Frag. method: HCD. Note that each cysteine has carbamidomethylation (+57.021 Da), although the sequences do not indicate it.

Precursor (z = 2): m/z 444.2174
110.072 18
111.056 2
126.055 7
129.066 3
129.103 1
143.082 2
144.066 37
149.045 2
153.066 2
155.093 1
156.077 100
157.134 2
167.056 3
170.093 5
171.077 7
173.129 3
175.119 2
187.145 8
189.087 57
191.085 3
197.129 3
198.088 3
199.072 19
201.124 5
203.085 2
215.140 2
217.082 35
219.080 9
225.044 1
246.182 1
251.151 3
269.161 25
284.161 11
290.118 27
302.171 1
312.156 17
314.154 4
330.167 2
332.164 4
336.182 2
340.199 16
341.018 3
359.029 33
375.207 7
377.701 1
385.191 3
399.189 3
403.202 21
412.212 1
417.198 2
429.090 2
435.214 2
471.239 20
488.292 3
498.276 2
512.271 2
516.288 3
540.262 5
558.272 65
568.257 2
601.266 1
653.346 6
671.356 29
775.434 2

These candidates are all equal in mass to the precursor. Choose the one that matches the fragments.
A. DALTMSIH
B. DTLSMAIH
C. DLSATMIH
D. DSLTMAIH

The peptide is DTLSMAIH (B). Matches (b and y ions) = 2 for A, 10 for B, 3 for C and 5 for D.

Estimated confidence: confident, 99%
Explained peaks: {"Imm-H": 110.072, "y1": 156.077, "internal LS-CO": 173.129, "internal TL-CO": 187.145, "a2": 189.087, "internal SM-CO": 191.085, "internal TL-H2O": 197.129, "b2-H2O": 199.072, "internal LS": 201.124, "internal MA": 203.085, "internal TL": 215.140, "b2": 217.082, "internal SM": 219.080, "y2-H2O": 251.151, "y2": 269.161, "internal SMA": 290.118, "a3": 302.171, "b3-H2O": 312.156, "internal LSM-H2O": 314.154, "b3": 330.167, "internal LSM": 332.164, "y6++": 336.182, "y3": 340.199, "y7-H2O++": 377.701, "b4-H2O": 399.189, "internal LSMA": 403.202, "b4": 417.198, "precursor-H2O++": 435.214, "y4": 471.239, "y5-H2O": 540.262, "y5": 558.272, "b6-H2O": 601.266, "y6-H2O": 653.346, "y6": 671.356}